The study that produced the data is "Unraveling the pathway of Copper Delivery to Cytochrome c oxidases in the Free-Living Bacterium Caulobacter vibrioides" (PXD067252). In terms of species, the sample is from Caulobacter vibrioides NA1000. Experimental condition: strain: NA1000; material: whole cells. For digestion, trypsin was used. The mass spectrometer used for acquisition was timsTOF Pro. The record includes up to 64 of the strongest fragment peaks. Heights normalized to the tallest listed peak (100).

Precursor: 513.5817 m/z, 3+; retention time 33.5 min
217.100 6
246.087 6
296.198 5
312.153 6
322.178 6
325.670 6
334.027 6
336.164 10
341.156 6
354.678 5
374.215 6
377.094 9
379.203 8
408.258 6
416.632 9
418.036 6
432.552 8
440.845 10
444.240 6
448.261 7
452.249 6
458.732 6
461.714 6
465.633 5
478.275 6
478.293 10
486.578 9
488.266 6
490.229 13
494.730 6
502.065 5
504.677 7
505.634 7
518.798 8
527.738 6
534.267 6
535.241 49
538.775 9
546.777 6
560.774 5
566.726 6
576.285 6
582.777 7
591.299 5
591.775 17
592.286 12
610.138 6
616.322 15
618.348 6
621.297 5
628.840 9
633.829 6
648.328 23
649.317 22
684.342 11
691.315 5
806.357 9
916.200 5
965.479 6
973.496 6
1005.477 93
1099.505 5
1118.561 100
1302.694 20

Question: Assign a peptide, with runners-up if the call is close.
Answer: DGALIM(+15.99)VDDDRFR
ID confidence: high, 99%
Next best: none found

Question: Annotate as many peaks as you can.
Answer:
mz,ion
478.293,y3
354.678,y5++
461.714,y7++
535.241,y8++
591.775,y9++
648.328,y10++
432.552,y10+++
576.285,y4-NH3
691.315,y5-NH3
806.357,y6-NH3
1005.477,y8-CH4SO
1118.561,y9-CH4SO
582.777,y9-H2O++
452.249,b5-H2O